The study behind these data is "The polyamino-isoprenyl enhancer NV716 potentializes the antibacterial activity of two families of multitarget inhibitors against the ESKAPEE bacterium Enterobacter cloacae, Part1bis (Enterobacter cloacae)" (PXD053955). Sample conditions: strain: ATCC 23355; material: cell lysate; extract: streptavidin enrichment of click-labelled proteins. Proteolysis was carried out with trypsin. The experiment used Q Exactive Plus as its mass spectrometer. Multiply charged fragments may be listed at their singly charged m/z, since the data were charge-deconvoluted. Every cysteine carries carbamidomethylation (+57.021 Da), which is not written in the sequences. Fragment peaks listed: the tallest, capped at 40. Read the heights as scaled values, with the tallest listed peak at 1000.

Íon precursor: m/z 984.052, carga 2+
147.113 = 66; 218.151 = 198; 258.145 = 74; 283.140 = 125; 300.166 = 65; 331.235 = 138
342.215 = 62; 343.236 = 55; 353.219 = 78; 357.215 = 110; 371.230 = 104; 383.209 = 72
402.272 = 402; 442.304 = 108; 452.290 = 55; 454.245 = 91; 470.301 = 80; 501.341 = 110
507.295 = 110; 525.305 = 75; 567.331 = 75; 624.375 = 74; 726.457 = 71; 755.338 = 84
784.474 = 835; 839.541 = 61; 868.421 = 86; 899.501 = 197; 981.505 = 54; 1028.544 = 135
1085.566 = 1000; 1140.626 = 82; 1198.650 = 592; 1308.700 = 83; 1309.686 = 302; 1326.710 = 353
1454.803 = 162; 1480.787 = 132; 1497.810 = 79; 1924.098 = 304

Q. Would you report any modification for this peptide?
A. Yes. To be listed: carbamylation on K6.

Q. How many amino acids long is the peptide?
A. Residues: 18.

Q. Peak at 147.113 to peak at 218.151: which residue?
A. They sit 71.038 apart, and that matches alanine (A) (residue mass 71.037).

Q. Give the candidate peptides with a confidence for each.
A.
1) VSLGLK[+43.0058]QLGEDPWVAIAK, very likely

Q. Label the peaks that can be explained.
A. y1 (147.113); y2 (218.151); int SLG (258.145); int K[+43.0058]Q (300.166); y3 (331.235); int GLK[+43.0058] (342.215); b4 (357.215); int SLGL (371.230); int PWV (383.209); y4 (402.272); a5 (442.304); b5-H2O (452.290); int PWVA (454.245); b5 (470.301); y5 (501.341); int PWVAI (567.331); b6-NH3 (624.375); y7 (784.474); y8 (899.501); y9 (1028.544); y10 (1085.566); y11 (1198.650); y12-H2O (1308.700); y12-NH3 (1309.686); y12 (1326.710); y13-NH3 (1480.787); y13 (1497.810)

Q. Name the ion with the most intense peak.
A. What appears at m/z 1085.566 is y10, namely the last 10 residues (GEDPWVAIAK), charge 1+.

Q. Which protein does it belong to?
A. 30S ribosomal protein S1 (rpsA, A0A144M1H7), residues 255 to 272.

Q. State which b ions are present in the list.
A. b4 and b5.

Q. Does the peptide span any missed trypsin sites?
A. It has none.